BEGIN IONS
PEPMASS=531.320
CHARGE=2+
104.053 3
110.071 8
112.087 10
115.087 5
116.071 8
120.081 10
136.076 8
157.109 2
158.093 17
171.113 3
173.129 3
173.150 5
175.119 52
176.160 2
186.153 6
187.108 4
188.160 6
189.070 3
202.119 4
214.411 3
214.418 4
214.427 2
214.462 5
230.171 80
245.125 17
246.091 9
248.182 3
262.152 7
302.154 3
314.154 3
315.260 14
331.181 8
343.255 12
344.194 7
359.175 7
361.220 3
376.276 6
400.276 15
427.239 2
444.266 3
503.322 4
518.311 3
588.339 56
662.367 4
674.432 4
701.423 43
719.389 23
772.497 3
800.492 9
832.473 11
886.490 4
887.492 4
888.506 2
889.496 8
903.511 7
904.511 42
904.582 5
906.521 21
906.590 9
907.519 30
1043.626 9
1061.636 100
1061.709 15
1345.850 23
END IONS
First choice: [TMT6plex]-LGMGLVSR (99%)
Modifications: a TMT 6/10/11-plex tag on the N-terminus
Share of listed intensity explained: 62%
Organism: Homo sapiens
Precursor neutral mass: 1060.625 Da
Residues the ladder does not order: M3-G4
Peak labels: imm(M) = 104.053; imm(R-NH3) = 112.087; y(1)-H2O = 157.109; y(1)-NH3 = 158.093; y(1) = 175.119; tag ion = 230.171; y(2)-NH3 = 245.125; internal GMG = 246.091; y(2) = 262.152; internal MGL = 302.154; a(1) = 315.260; b(1) = 343.255; y(3)-NH3 = 344.194; internal GMGL = 359.175; y(3) = 361.220; b(2) = 400.276; a(3) = 503.322; b(4) = 588.339; y(6) = 662.367; b(5) = 701.423; y(7) = 719.389; a(6) = 772.497; b(6) = 800.492; precursor = 1061.636

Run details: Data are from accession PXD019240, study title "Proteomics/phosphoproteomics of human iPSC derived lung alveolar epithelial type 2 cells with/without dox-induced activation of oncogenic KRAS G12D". Organism: Homo sapiens. The sample: strain: iPSC line with NKX2-1 GFP and SFTPC tdTomato reporters; material: iPSC-derived alveolar epithelial type 2 cells; genotype: doxycycline-inducible KRAS G12D in AAVS1; extract: whole proteome; tmt mix: doxycycline vs vehicle. Proteins were proteolysed with trypsin. Spectra were acquired on Q Exactive HF-X. Multiply charged fragments may be listed at their singly charged m/z, since the data were charge-deconvoluted.